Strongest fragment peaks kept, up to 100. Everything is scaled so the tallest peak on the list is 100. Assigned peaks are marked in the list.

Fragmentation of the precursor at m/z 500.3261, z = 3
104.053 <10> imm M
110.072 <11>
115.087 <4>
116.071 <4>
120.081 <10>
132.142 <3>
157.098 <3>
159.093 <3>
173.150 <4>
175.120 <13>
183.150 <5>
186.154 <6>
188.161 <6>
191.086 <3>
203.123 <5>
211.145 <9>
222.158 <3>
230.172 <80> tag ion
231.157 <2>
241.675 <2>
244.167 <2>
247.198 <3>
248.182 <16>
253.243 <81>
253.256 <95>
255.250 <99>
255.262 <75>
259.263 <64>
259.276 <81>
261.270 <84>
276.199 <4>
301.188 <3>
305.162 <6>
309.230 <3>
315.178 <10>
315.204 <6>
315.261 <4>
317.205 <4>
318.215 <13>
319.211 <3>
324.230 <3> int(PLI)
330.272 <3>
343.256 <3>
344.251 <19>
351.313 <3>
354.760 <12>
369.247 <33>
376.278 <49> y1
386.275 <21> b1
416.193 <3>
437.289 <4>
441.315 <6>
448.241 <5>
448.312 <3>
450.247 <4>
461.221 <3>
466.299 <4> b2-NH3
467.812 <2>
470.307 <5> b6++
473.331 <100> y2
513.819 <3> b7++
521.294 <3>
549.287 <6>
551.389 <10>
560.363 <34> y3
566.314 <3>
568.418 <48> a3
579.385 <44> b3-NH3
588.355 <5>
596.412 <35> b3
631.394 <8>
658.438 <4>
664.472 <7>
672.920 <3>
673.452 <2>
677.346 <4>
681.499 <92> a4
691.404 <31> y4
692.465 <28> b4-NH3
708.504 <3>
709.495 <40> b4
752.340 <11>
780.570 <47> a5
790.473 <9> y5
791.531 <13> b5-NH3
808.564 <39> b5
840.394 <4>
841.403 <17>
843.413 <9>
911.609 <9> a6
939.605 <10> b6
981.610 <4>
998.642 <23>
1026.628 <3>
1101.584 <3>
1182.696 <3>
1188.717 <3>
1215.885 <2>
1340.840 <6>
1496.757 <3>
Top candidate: [TMT6plex]-RPLIVMSPK[TMT6plex], 0.99
Theoretical neutral mass: 1497.9471 Da; Precursor mass error: +6.3 ppm; Explained intensity: 43%; Species: Mytilus galloprovincialis

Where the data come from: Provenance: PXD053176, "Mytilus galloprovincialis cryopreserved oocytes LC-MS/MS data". The sample originates from Mytilus galloprovincialis. Sample details: material: oocytes; multiplexed conditions: seawater control, DMSO 1.5 M, ethylene glycol 1.5 M, each cryoprotectant with flash freezing or monitored slow freezing; fraction: 8. For digestion, trypsin was used. Which instrument? LTQ Orbitrap Elite.